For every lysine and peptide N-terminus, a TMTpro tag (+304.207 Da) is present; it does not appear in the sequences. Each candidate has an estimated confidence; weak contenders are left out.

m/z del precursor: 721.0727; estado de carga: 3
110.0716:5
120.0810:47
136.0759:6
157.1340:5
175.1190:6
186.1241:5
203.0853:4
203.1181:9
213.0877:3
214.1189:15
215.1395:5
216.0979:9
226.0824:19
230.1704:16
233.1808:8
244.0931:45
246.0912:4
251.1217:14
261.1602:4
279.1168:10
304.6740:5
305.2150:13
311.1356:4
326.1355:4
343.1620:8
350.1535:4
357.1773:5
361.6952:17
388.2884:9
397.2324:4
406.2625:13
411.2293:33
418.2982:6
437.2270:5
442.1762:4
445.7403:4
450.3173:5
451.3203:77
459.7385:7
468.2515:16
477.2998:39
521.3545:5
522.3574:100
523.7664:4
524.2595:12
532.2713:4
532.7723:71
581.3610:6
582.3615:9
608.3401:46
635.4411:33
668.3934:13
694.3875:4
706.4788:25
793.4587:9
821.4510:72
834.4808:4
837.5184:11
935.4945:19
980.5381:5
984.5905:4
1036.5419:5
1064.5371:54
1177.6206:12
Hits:
1. TAMNVNEIFMAIAK (prob. 0.99)
Mods: only the fixed ones
Precursor error: +1.4 ppm
Protein's organism: Homo sapiens
Neutral mass: 2160.196 Da
Order not fixed by the main ion series: N4-V5
Assignments:
- 522.3574: y2
- 451.3203: y1
- 821.4510: b5
- 1064.5371: b7
- 120.0810: imm. F
- 608.3401: b3
- 244.0931: internal NE
- 477.2998: b2
- 635.4411: y3
- 706.4788: y4
- 226.0824: internal NE-H2O
- 935.4945: b6
- 214.1189: internal NV
- 251.1217: internal FM-CO
- 305.2150: tag ion
- 406.2625: b1
- 1177.6206: b8
- 837.5184: y5
- 279.1168: internal FM
- 793.4587: a5
- 216.0979: internal NE-CO
- 343.1620: internal VNE
- 1036.5419: a7
- 357.1773: internal NEI
- 186.1241: internal NV-CO
- 246.0912: internal MN
- 984.5905: y6
- 350.1535: internal FMA
- 261.1602: internal IF
- 203.0853: internal AM

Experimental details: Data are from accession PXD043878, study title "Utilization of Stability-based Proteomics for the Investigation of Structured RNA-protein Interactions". The sample comes from Homo sapiens. Conditions of this sample: strain: LNCaP; material: nuclear lysate. The proteins were cleaved with trypsin. MS/MS on Orbitrap Exploris 480, fragmentation by HCD.